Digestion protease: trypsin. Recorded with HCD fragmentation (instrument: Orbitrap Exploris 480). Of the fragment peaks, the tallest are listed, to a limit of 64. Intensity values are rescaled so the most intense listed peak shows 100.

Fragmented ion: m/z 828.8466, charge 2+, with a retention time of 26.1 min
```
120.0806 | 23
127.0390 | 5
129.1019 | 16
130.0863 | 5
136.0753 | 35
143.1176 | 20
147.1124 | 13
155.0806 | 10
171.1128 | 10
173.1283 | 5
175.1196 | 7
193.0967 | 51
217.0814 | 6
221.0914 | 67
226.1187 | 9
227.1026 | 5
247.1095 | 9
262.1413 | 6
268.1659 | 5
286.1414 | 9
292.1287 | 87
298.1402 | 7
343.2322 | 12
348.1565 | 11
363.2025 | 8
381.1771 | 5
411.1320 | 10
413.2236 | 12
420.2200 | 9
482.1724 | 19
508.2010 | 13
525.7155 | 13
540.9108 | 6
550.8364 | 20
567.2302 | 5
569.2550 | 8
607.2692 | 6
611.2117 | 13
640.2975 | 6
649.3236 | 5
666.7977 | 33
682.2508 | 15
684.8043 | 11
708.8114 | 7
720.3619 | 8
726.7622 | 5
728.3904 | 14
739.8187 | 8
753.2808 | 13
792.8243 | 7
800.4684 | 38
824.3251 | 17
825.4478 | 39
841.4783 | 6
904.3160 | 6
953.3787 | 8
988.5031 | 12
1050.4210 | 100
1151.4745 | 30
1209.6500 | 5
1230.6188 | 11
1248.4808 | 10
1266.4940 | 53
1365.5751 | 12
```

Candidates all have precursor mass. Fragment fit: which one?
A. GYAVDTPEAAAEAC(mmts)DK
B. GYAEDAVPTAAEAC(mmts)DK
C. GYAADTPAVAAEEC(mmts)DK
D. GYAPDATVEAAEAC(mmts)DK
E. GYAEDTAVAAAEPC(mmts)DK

Candidate A, GYAVDTPEAAAEAC(mmts)DK. Counting the matched b and y ions gives 17 for A, 10 for B, 6 for C, 10 for D and 6 for E.

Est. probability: 0.99
Fragment assignments: 129.1019 y1-H2O, 130.0863 y1-NH3, 136.0753 imm. Y, 143.1176 int. AV-CO, 147.1124 y1, 171.1128 int. AV, 193.0967 a2, 217.0814 int. DT, 221.0914 b2, 227.1026 int. PE, 262.1413 y2, 286.1414 int. AVD, 292.1287 b3, 298.1402 int. PEA, 411.1320 y3, 482.1724 y4, 525.7155 y10^2, 567.2302 y11-H2O^2, 569.2550 int. PEAAAE, 607.2692 b6, 611.2117 y5, 682.2508 y6, 753.2808 y7, 824.3251 y8, 953.3787 y9, 1050.4210 y10, 1151.4745 y11, 1248.4808 y12-H2O, 1266.4940 y12, 1365.5751 y13
Probable co-eluting peptide: ATALVDKDITSDPGIYPPADVQAK [z=3] - 728.3904 y7, 825.4478 y8, 988.5031 y9, 1230.6188 b12